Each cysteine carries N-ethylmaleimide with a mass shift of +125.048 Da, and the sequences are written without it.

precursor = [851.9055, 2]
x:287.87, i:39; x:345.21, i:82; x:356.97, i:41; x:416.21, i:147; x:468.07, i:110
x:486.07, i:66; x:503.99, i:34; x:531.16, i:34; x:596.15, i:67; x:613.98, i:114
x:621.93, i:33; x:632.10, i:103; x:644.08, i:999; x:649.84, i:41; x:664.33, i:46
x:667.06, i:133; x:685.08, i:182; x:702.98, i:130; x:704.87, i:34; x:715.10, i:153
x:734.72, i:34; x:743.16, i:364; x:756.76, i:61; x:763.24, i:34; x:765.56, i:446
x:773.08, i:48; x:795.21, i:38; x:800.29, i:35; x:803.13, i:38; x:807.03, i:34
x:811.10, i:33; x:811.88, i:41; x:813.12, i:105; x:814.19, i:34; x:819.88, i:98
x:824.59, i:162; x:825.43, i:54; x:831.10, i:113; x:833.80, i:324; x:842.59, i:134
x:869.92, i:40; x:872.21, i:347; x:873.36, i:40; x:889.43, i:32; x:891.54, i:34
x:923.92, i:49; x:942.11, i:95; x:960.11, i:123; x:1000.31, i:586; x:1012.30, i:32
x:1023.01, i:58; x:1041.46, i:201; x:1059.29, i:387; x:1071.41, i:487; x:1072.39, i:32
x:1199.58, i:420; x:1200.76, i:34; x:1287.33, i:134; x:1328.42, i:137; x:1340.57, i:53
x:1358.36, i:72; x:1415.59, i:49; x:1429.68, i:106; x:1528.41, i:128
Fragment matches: 287.87 = y2; 345.21 = y3; 356.97 = b4-H2O; 416.21 = y4; 486.07 = b5-H2O; 503.99 = b5; 613.98 = b6-H2O; 632.10 = b6; 644.08 = y5; 685.08 = b7-H2O; 702.98 = b7; 715.10 = y12++; 743.16 = y6; 765.56 = y13++; 803.13 = a8; 813.12 = b8-H2O; 831.10 = b8; 842.59 = precursor-H2O++; 872.21 = y7; 873.36 = y7 13C; 942.11 = b9-H2O; 960.11 = b9; 1000.31 = y8; 1041.46 = b10-H2O; 1059.29 = b10; 1071.41 = y9; 1072.39 = y9 13C; 1199.58 = y10; 1200.76 = y10 13C; 1287.33 = b11; 1328.42 = y11; 1340.57 = b12-H2O; 1358.36 = b12; 1415.59 = b13; 1429.68 = y12; 1528.41 = b14
Call: TATTEQAQEVCAGIR 99%
Precursor mass error: -1.6 ppm
Matched intensity: 79%
Precursor neutral mass: 1701.796 Da
Stretches of unproven order: T1-A2

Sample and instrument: Digested with trypsin. Acquisition details: instrument Orbitrap Fusion Lumos, fragmentation CID. Fragment tolerance: 0.5 m/z.